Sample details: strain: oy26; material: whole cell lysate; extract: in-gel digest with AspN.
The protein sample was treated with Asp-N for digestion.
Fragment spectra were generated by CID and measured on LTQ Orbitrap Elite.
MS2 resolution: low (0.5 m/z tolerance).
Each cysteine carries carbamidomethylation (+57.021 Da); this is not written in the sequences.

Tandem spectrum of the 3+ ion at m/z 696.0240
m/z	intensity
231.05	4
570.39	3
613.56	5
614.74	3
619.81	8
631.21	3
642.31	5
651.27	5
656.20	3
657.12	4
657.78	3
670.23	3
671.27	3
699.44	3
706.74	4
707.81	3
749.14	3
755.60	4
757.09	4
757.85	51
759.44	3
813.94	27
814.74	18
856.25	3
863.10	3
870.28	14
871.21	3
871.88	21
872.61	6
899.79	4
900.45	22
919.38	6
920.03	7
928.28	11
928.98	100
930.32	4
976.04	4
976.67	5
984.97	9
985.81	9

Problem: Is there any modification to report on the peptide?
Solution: The answer is no.

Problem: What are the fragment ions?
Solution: y(5) 570.39; y(13)++ 757.85; y(14)++ 813.94; y(16)++ 900.45; b(18)++ 984.97; b(7)-H2O 656.20; b(16)++ or y(15)++ 871.88; b(17)++ or y(17)++ 928.28

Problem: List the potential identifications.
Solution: DDGGDLTALVHERHPELLV (almost certain)

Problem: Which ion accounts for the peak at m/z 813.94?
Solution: The peak at m/z 813.94 belongs to y(14)++, i.e. the last 14 residues (LTALVHERHPELLV), charge 2+.

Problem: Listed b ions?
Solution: b18.